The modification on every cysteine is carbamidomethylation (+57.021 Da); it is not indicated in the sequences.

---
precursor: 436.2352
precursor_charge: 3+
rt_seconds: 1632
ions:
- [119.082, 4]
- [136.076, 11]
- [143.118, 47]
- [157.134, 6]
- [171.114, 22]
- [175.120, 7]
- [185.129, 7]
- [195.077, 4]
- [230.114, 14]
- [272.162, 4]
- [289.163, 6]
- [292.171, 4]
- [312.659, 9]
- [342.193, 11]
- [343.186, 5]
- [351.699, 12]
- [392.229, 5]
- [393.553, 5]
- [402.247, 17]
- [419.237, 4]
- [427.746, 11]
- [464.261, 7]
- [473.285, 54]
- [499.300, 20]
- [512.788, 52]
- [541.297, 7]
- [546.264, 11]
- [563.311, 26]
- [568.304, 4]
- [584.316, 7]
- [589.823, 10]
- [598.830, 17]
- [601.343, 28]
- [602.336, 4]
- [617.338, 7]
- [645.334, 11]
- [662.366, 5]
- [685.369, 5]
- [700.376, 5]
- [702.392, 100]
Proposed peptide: RSSSQVYPVQR
ID confidence: 0.90
Precursor error: +3.7 ppm
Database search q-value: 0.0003
Protein: Carboxypeptidase N catalytic chain (Cpn1, Q9JJN5)
Position in protein: 417-427
Protein's organism: Mus musculus
Observed mass: 1305.684 Da
Order taken from the database: R1-Q5, V9-Q10
Fragment annotation: 136.076 [Y immonium], 175.120 [y1+], 402.247 [y3+], 499.300 [y4+], 546.264 [b5+], 617.338 [a6+], 645.334 [b6+], 662.366 [y5+]

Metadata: Species: Mus musculus. Recorded for this sample: strain: MIN6; material: small extracellular vesicles from beta cells. Proteins were digested with trypsin. Mass spectrometer: Orbitrap Fusion Lumos. Fragmentation method: HCD.